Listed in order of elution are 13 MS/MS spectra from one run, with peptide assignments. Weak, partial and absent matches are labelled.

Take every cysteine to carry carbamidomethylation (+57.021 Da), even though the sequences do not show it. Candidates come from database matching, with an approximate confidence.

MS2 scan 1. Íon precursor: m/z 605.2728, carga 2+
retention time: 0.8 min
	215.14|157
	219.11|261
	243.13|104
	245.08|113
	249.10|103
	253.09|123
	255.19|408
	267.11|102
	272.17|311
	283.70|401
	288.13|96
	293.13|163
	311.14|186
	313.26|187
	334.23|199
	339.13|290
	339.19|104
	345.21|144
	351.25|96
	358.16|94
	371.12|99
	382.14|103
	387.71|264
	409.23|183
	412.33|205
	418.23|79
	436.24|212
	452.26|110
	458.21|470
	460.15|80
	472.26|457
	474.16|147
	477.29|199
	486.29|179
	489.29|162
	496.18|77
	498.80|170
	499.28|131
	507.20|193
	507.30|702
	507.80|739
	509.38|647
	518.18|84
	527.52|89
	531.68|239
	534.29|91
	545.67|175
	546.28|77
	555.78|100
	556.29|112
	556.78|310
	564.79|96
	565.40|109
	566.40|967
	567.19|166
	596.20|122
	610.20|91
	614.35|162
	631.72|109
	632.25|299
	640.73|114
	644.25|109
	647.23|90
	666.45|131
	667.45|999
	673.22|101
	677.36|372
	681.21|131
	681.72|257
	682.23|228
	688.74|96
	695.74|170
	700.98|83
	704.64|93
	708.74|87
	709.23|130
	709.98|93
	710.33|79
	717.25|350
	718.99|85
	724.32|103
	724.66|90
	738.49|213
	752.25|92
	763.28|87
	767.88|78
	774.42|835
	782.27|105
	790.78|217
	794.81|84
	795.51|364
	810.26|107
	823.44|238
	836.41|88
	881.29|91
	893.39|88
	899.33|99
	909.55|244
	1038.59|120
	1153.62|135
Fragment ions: 452.26 -> y4, 677.36 -> y7 +PGA, 339.19 -> y7^2, 774.42 -> y8 +P, 387.71 -> y8^2, 436.24 -> y9^2 +P
Top hit: NGS(+79.97)PPPGAPSSR(+6.02)
Certainty: low

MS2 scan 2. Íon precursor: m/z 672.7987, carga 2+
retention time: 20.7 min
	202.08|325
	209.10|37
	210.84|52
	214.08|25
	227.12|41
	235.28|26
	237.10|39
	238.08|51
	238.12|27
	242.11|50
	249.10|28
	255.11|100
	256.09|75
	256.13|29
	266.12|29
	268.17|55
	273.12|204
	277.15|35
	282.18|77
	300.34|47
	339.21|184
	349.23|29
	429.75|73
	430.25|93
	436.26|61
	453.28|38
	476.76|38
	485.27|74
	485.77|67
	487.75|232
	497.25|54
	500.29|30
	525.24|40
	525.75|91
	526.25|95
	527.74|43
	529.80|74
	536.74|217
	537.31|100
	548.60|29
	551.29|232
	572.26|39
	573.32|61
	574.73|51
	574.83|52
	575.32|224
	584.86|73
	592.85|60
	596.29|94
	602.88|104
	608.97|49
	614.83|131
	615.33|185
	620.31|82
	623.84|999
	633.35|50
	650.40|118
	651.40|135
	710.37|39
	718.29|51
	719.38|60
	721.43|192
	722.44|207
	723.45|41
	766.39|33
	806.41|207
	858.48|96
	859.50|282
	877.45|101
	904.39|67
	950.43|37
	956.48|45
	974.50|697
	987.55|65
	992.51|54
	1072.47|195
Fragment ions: 339.21 -> y3 +GTR(+6.02), 551.29 -> y5 +PD, 718.29 -> y6 +S(+79.97), 904.39 -> y8 +SV, 1072.47 -> y10 +PA, 536.74 -> y10^2, 572.26 -> y11^2 +A, 202.08 -> b2 +NS, 273.12 -> b3 +A, 620.31 -> y6-H3PO4, 719.38 -> y7-H3PO4, 806.41 -> y8-H3PO4, 877.45 -> y9-H3PO4, 974.50 -> y10-H3PO4, 487.75 -> y10-H3PO4^2, 527.74 -> y10-H2O^2, 255.11 -> b3-H2O, 256.09 -> b3-NH3, 238.12 -> SAP-H2O internal, 256.13 -> SAP internal
Top hit: NSAPASVS(+79.97)PDGTR(+6.02)
Certainty: high

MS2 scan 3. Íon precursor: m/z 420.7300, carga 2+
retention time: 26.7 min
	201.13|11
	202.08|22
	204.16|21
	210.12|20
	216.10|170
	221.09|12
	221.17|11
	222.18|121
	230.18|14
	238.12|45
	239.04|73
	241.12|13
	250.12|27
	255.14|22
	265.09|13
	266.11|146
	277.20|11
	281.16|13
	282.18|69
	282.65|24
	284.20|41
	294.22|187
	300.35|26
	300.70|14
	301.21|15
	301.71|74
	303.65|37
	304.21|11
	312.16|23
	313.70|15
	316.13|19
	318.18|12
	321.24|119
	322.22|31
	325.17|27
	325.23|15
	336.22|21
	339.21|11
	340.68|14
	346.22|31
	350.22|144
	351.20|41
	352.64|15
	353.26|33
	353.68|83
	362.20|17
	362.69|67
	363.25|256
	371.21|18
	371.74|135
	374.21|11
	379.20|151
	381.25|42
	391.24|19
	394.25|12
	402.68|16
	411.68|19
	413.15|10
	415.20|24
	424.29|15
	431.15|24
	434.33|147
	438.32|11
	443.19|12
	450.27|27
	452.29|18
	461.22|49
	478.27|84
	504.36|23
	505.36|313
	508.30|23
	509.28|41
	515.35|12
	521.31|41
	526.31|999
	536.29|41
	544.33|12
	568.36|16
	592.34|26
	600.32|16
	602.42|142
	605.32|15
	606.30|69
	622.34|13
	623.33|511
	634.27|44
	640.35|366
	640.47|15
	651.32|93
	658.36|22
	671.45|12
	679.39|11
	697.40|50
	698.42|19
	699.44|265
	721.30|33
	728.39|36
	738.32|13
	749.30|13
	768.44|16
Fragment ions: 222.18 -> y2 +AK(+4.03), 321.24 -> y3 +V, 434.33 -> y4 +L, 505.36 -> y5 +A, 602.42 -> y6 +P, 301.71 -> y6^2, 239.04 -> b2 +AS(+79.97), 204.16 -> y2-H2O, 336.22 -> y7-H3PO4^2, 238.12 -> b3-H3PO4, 521.31 -> b6-H3PO4, 592.34 -> b7-H3PO4, 371.74 -> precursor-H3PO4^2
Top hit: AS(+79.97)PALVAK(+4.03)
Certainty: high

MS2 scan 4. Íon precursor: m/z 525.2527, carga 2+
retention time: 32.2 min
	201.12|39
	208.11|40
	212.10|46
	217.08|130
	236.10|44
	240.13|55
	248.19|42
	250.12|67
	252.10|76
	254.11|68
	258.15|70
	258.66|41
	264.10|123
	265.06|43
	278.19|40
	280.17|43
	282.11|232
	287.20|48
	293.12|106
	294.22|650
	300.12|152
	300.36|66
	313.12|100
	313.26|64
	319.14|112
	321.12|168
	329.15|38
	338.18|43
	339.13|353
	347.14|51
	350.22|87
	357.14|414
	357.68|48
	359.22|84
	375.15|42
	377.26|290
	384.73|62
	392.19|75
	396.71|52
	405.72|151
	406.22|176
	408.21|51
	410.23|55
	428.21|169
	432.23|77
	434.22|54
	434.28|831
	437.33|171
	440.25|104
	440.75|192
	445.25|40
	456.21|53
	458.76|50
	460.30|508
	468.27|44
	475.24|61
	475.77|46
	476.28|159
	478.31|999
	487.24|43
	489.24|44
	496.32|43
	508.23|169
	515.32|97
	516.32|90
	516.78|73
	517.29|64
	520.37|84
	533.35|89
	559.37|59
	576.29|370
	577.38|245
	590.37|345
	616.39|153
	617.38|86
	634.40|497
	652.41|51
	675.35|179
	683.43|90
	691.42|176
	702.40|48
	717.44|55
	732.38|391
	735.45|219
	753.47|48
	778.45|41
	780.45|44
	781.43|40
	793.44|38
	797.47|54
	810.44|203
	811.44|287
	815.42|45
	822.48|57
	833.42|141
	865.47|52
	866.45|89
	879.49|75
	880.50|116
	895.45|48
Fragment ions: 294.22 -> y2 +LR(+6.02), 475.24 -> y3 +T(+79.97), 576.29 -> y4 +T, 675.35 -> y5 +V, 338.18 -> y5^2, 732.38 -> y6 +G, 833.42 -> y7 +T, 217.08 -> b2 +ES, 375.15 -> b4 +TG, 377.26 -> y3-H3PO4, 478.31 -> y4-H3PO4, 577.38 -> y5-H3PO4, 634.40 -> y6-H3PO4, 357.68 -> y6-H2O^2, 735.45 -> y7-H3PO4, 815.42 -> y7-H2O, 408.21 -> y7-H2O^2, 822.48 -> y8-H3PO4, 300.12 -> b3-H2O, 357.14 -> b4-H2O, 456.21 -> b5-H2O, 240.13 -> TGV-H2O internal, 258.15 -> TGV internal
Top hit: ESTGVTT(+79.97)LR(+6.02)
Certainty: high

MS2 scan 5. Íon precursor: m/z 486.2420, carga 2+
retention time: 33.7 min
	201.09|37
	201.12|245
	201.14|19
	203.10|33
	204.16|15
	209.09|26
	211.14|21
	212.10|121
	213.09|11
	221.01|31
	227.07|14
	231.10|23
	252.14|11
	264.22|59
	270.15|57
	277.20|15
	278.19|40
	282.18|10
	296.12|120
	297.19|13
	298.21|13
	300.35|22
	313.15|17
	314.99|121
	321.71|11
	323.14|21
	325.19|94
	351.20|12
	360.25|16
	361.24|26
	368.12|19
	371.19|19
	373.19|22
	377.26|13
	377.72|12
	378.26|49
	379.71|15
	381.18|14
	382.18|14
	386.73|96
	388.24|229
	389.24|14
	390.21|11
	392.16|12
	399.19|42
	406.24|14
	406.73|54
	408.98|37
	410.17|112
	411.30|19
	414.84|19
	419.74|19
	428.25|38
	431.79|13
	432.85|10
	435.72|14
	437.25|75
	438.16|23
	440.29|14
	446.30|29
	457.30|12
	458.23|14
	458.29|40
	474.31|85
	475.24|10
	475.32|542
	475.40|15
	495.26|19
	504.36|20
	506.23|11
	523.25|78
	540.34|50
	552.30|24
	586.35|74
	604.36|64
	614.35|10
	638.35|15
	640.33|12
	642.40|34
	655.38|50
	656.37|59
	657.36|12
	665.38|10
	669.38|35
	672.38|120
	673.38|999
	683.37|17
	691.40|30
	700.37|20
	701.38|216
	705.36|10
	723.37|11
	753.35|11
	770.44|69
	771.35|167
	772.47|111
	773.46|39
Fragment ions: 264.22 -> y2 +LK(+4.03), 378.26 -> y3 +N, 475.32 -> y4 +P, 604.36 -> y5 +E, 435.72 -> y7^2 +VS(+79.97), 201.12 -> b2 +TV, 368.12 -> b3 +S(+79.97), 361.24 -> y3-NH3, 458.29 -> y4-NH3, 586.35 -> y5-H2O, 673.38 -> y6-H3PO4, 753.35 -> y6-H2O, 386.73 -> y7-H3PO4^2, 270.15 -> b3-H3PO4, 399.19 -> b4-H3PO4, 723.37 -> b7-H3PO4, 212.10 -> PN internal, 325.19 -> PNL internal
Top hit: TVS(+79.97)EPNLK(+4.03)
Certainty: high

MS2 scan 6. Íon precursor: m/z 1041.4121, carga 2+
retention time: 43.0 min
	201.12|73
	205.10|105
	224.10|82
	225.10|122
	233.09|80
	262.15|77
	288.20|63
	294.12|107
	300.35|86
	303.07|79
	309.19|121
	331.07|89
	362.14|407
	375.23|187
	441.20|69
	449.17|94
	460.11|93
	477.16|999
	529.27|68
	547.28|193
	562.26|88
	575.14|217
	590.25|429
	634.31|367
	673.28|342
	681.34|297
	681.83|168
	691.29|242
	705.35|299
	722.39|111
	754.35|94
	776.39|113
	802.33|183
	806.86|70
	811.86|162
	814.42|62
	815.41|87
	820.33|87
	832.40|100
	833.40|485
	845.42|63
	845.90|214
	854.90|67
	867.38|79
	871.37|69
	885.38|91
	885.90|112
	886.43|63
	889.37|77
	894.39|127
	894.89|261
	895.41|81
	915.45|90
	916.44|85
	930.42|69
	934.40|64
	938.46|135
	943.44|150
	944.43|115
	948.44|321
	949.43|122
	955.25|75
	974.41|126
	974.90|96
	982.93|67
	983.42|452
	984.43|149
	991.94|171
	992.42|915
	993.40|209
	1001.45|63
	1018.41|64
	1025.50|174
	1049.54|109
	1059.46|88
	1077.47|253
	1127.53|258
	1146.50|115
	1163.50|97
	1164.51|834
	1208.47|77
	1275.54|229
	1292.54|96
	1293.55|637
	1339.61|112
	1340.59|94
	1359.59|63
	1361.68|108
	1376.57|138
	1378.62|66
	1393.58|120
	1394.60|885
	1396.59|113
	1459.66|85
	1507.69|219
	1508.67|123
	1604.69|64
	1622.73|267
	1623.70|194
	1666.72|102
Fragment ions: 288.20 -> y2 +HK(+4.03), 375.23 -> y3 +S, 547.28 -> y5 +GD, 634.31 -> y6 +S, 705.35 -> y7 +A, 776.39 -> y8 +A, 833.40 -> y9 +G, 948.44 -> y10 +D, 1077.47 -> y11 +E, 1164.51 -> y12 +S, 1293.55 -> y13 +E, 1394.60 -> y14 +T, 1507.69 -> y15 +L, 754.35 -> y15^2, 1622.73 -> y16 +D, 811.86 -> y16^2, 331.07 -> b2 +S(+79.97)Y, 460.11 -> b3 +E, 575.14 -> b4 +D, 529.27 -> y5-H2O, 815.41 -> y9-H2O, 930.42 -> y10-H2O, 1059.46 -> y11-H2O, 1146.50 -> y12-H2O, 1275.54 -> y13-H2O, 1376.57 -> y14-H2O, 1604.69 -> y16-H2O, 867.38 -> y17-H2O^2, 233.09 -> b2-H3PO4, 362.14 -> b3-H3PO4, 477.16 -> b4-H3PO4, 590.25 -> b5-H3PO4, 691.29 -> b6-H3PO4, 820.33 -> b7-H3PO4, 1208.47 -> b11-H3PO4, 303.07 -> a2, 992.42 -> precursor-H3PO4^2, 225.10 -> SH internal
Top hit: S(+79.97)YEDLTESEDGAASGDSHK(+4.03)
Certainty: high

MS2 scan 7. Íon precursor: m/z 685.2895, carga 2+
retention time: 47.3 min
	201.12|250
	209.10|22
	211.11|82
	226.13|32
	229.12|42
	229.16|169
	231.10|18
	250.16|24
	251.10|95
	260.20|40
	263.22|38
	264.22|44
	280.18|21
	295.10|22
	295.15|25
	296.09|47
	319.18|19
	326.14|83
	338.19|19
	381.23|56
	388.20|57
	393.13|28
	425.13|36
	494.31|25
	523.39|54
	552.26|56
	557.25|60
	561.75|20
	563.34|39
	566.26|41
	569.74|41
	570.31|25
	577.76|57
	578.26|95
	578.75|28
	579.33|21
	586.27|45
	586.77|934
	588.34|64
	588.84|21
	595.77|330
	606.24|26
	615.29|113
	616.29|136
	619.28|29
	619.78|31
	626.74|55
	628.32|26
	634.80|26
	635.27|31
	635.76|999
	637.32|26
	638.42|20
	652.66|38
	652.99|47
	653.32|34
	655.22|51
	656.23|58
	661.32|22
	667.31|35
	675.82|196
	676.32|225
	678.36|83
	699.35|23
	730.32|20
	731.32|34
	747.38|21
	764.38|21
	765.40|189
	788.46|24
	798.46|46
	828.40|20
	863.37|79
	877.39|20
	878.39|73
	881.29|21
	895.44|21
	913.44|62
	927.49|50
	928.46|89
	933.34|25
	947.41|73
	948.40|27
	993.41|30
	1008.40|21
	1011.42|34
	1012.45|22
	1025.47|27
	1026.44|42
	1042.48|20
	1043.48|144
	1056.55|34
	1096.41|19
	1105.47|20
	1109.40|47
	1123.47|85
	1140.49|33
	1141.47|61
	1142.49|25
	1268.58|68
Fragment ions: 280.18 -> y2 +EK(+4.03), 381.23 -> y3 +T, 494.31 -> y4 +L, 661.32 -> y5 +S(+79.97), 863.37 -> y7 +SD, 1026.44 -> y8 +Y, 1141.47 -> y9 +D, 229.12 -> b2 +EV, 563.34 -> y5-H3PO4, 678.36 -> y6-H3PO4, 765.40 -> y7-H3PO4, 928.46 -> y8-H3PO4, 1043.48 -> y9-H3PO4, 1123.47 -> y9-H2O, 211.11 -> b2-H2O, 326.14 -> b3-H2O, 201.12 -> a2
Top hit: EVDYSDS(+79.97)LTEK(+4.03)
Certainty: fairly high

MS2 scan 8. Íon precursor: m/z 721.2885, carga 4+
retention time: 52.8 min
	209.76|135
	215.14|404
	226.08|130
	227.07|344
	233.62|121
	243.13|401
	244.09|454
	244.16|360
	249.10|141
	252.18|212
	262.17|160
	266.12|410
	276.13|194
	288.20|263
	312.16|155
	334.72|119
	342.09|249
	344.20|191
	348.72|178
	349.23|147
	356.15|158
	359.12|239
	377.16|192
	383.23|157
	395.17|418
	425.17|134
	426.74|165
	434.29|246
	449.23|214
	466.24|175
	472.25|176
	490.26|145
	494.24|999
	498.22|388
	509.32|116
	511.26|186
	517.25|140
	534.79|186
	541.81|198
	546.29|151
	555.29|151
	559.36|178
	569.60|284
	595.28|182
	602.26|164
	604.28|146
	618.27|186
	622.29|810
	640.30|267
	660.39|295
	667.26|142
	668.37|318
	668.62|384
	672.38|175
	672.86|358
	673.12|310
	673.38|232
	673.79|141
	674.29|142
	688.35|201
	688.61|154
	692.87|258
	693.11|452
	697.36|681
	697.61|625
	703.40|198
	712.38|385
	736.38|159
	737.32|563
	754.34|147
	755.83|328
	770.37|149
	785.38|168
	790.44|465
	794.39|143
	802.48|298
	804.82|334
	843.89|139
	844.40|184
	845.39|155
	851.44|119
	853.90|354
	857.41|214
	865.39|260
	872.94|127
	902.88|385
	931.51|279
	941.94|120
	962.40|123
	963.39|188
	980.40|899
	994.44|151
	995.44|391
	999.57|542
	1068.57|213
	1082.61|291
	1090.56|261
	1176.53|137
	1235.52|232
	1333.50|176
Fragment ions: 288.20 -> y2 +HK(+4.03), 490.26 -> y4 +SD, 266.12 -> b2 +HQ, 395.17 -> b3 +E, 494.24 -> b4 +V, 622.29 -> b5 +Q, 737.32 -> b6 +D, 865.39 -> b7 +Q, 980.40 -> b8 +D, 1176.53 -> b10 +PV, 472.25 -> y4-H2O, 994.44 -> y9-H3PO4, 1333.50 -> y12-H3PO4, 667.26 -> y12-H3PO4^2, 804.82 -> y14-H3PO4^2, 902.88 -> y16-H3PO4^2, 249.10 -> b2-NH3, 377.16 -> b3-H2O, 604.28 -> b5-H2O, 962.40 -> b8-H2O, 963.39 -> b8-NH3, 466.24 -> a4, 312.16 -> DPV internal, 344.20 -> PVF internal, 359.12 -> DQD internal
Top hit: HQEVQDQDPVFQGS(+79.97)DS(+79.97)SGYQSDHK(+4.03)
Certainty: low
Alternative assignments: HQEVQDQDPVFQGS(+79.97)DSS(+79.97)GYQSDHK(+4.03) (low); HQEVQDQDPVFQGSDS(+79.97)S(+79.97)GYQSDHK(+4.03) (very low)

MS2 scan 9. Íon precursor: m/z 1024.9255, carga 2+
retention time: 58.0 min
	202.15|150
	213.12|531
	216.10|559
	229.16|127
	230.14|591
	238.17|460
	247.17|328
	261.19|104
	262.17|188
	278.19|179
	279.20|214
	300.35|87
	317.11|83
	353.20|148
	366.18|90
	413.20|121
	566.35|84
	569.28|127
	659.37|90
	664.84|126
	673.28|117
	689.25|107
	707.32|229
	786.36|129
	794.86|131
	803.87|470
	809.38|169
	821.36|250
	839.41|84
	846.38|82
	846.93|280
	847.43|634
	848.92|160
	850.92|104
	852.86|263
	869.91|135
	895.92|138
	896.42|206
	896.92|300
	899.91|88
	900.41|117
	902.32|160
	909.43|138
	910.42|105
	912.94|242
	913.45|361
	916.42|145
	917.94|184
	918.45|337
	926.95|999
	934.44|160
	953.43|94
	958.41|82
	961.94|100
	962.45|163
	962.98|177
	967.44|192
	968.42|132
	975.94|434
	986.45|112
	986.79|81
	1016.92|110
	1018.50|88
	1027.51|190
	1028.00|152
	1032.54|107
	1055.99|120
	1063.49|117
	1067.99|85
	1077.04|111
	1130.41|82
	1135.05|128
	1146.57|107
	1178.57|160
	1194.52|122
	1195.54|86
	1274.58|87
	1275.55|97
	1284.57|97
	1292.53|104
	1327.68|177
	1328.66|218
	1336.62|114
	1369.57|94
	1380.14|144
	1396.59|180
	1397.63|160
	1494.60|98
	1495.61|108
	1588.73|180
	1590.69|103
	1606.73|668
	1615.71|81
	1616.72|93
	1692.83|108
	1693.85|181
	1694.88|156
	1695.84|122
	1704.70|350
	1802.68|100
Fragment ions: 238.17 -> y2 +SK(+4.03), 353.20 -> y3 +D, 569.28 -> y5 +SE, 1130.41 -> y9, 1802.68 -> y15, 247.17 -> b2 +NK(+4.03), 659.37 -> b6, 1032.54 -> b9 +MEL, 1146.57 -> b10 +N, 1704.70 -> y15-H3PO4, 852.86 -> y15-H3PO4^2, 229.16 -> b2-H2O, 230.14 -> b2-NH3, 975.94 -> precursor-H3PO4^2
Top hit: NK(+4.03)PLSDMELNS(+79.97)S(+79.97)SEDSK(+4.03)
Certainty: fairly high

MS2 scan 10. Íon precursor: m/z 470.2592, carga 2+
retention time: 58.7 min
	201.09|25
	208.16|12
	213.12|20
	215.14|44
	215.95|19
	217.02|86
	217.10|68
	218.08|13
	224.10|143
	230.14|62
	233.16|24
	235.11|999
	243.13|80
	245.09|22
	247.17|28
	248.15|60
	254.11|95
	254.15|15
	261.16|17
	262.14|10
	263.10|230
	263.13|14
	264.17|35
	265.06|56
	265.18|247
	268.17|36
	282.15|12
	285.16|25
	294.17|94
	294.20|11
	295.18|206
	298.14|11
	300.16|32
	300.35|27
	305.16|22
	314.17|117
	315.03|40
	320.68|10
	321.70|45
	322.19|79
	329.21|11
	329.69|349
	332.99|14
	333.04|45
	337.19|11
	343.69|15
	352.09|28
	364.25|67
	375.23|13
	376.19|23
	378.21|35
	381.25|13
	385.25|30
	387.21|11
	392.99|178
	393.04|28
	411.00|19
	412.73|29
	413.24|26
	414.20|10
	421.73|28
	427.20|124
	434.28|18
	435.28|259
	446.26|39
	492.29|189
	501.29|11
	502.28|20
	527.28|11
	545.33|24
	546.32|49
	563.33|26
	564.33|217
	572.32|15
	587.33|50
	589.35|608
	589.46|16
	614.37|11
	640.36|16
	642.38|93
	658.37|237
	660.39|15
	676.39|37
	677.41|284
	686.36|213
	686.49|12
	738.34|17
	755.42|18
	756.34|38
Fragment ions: 265.18 -> y2 +NK(+4.03), 364.25 -> y3 +V, 564.33 -> y5 +EA, 677.41 -> y6 +L, 263.10 -> b2 +DF, 376.19 -> b3 +L, 247.17 -> y2-H2O, 248.15 -> y2-NH3, 546.32 -> y5-H2O, 660.39 -> y6-NH3, 245.09 -> b2-H2O, 235.11 -> a2, 314.17 -> LEA internal, 413.24 -> LEAV internal, 414.20 -> EAVN internal
Top hit: DFLEAVNK(+4.03)
Certainty: high

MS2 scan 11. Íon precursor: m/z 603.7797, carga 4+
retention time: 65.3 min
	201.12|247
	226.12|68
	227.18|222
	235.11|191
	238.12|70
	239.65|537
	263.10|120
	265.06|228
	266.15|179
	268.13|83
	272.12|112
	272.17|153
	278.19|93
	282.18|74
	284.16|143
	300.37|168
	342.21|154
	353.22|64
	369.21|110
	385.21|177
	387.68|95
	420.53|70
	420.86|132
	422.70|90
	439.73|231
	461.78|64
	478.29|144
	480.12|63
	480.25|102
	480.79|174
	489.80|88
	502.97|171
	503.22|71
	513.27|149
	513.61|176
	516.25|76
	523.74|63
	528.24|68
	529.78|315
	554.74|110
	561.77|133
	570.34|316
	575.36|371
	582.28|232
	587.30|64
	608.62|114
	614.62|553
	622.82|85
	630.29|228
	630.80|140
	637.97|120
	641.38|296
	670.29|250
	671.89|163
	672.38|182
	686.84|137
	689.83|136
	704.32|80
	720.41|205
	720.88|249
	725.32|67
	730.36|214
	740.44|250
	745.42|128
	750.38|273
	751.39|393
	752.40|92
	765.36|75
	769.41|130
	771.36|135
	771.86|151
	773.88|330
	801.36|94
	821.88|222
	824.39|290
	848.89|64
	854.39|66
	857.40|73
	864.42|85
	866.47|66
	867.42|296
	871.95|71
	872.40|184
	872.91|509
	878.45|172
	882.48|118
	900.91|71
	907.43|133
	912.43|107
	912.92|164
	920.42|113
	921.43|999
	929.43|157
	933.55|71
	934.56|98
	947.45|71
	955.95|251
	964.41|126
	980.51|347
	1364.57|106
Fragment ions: 478.29 -> y3 +FRR, 239.65 -> y3^2, 878.45 -> y7, 439.73 -> y7^2, 561.77 -> y9^2 +ED, 630.29 -> y10^2 +H, 420.53 -> y10^3, 686.84 -> y11^2 +L, 730.36 -> y12^2 +S, 773.88 -> y13^2 +S, 516.25 -> y13^3, 824.39 -> y14^2 +T, 872.91 -> y15^2 +P, 582.28 -> y15^3, 670.29 -> y17^3 +PS(+79.97), 201.12 -> b2 +LS, 765.36 -> y13-NH3^2, 864.42 -> y15-NH3^2, 907.43 -> y16-H3PO4^2, 955.95 -> y17-H3PO4^2, 284.16 -> b3-H2O, 385.21 -> b4-H2O, 272.12 -> DGV internal, 420.86 -> y10^3 isotope
Top hit: LSTTPS(+79.97)PTSSLHEDGVEDFRR isolated at M+1
Certainty: fairly high

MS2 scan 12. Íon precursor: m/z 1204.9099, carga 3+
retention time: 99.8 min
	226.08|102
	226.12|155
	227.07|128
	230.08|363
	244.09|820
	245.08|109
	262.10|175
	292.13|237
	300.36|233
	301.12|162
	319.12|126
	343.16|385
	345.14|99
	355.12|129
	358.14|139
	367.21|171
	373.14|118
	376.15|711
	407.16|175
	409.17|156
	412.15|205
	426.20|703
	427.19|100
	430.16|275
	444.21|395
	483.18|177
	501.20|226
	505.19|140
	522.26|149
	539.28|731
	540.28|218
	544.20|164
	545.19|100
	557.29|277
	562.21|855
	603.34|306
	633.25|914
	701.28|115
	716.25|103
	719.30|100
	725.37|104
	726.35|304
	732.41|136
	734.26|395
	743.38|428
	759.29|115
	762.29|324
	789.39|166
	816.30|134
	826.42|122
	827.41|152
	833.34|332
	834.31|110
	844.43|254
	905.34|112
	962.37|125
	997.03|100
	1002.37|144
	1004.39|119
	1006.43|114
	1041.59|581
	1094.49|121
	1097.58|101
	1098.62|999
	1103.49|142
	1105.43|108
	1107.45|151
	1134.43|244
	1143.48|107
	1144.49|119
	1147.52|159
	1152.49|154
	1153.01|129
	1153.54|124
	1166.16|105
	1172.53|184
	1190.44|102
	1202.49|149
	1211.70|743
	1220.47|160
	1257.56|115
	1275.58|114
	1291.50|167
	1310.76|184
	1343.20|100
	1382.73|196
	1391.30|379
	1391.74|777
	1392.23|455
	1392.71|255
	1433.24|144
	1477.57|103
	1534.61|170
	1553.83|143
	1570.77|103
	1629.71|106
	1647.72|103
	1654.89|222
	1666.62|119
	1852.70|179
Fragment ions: 367.21 -> y3 +SEK(+4.03), 603.34 -> y5 +HV, 1041.59 -> y9, 1098.62 -> y10 +G, 1211.70 -> y11 +I, 1310.76 -> y12 +V, 1553.83 -> y14 +NE, 1654.89 -> y15 +T, 292.13 -> b2 +YQ, 407.16 -> b3 +D, 1382.73 -> y25-NH3^2, 734.26 -> b6-H3PO4
Top hit: YQDEDT(+79.97)PPQEHISPQITNEVIGPELVHVSEK(+4.03)
Certainty: low
Alternative assignments: YQDEDTPPQEHIS(+79.97)PQITNEVIGPELVHVSEK(+4.03) (low)

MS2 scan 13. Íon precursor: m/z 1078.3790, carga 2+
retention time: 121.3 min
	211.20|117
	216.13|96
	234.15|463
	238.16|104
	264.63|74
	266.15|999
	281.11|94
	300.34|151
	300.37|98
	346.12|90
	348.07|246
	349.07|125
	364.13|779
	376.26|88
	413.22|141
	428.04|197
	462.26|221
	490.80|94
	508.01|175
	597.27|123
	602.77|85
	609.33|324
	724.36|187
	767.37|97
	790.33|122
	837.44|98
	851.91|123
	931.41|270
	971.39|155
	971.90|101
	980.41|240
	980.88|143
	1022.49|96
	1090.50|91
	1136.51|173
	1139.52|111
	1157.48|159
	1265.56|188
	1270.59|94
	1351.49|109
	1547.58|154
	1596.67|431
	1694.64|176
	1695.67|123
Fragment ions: 234.15 -> y2 +SK, 462.26 -> y4 +DI, 609.33 -> y5 +F, 724.36 -> y6 +D, 837.44 -> y7 +L, 364.13 -> b3 +S(+79.97)PV, 216.13 -> y2-H2O, 1136.51 -> y10-H3PO4, 1265.56 -> y11-H3PO4, 1547.58 -> y13-H3PO4, 1694.64 -> y14-H3PO4, 266.15 -> b3-H3PO4, 346.12 -> b3-H2O, 413.22 -> b4-H3PO4
Top hit: S(+79.97)PVFS(+79.97)DEDS(+79.97)DLDFDISK
Certainty: fairly high

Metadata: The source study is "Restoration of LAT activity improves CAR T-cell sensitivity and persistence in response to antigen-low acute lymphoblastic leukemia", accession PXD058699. Taxonomy: Homo sapiens. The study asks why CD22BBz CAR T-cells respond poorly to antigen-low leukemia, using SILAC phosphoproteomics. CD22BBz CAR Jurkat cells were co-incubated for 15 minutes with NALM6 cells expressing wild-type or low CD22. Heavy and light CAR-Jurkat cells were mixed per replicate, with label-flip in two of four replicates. Sample details: strain: Jurkat (CD22BBz CAR clone) co-incubated with NALM6; material: cells; time: 15 min co-incubation; extract: phosphopeptides (TiO2 and Fe-NTA enrichment); fraction: high pH fraction 6. Cleavage enzyme: trypsin. Run on Q Exactive HF-X, fragmented with HCD.